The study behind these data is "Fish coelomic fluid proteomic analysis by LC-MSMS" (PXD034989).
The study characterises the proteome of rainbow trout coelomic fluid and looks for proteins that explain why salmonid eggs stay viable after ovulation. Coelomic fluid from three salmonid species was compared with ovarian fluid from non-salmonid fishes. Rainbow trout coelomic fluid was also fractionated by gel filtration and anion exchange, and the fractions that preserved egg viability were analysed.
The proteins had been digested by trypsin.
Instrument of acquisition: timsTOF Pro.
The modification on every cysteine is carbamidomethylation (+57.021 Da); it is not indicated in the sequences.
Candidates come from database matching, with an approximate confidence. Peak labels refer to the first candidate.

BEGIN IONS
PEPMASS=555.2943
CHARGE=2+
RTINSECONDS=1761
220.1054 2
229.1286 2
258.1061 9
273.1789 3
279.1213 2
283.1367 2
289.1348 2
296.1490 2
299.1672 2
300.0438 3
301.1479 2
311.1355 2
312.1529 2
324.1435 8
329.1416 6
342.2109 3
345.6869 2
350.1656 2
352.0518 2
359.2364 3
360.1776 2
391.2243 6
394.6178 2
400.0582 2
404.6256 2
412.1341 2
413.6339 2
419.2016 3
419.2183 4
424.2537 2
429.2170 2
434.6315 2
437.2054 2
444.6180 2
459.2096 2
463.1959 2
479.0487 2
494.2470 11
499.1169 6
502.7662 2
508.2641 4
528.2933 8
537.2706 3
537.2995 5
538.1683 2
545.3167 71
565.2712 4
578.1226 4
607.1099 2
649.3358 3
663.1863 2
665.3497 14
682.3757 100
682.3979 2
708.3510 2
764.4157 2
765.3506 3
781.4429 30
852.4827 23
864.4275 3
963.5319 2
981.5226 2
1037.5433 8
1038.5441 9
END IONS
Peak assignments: 682.3757 is y5 | 545.3167 is y4 | 781.4429 is y6 | 852.4827 is y7 | 665.3497 is y5-NH3 | 494.2470 is int(AVHW) | 1038.5441 is y9 | 258.1061 is b3 | 528.2933 is y4-NH3 | 324.1435 is int(HW) | 329.1416 is b4 | 391.2243 is y6^2 | 565.2712 is b6 | 508.2641 is int(HWLA) | 864.4275 is b8 | 359.2364 is y3 | 342.2109 is y3-NH3 | 296.1490 is int(HW-CO) | 229.1286 is y2-NH3 | 981.5226 is y8 | 283.1367 is b6^2 | 301.1479 is a4 | 311.1355 is b4-H2O | 764.4157 is y6-NH3
Putative peptide: AGEAVHWLAR (confident, 99%)
Formula: C50H76N16O13
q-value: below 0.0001
Observed mass: 1108.574 Da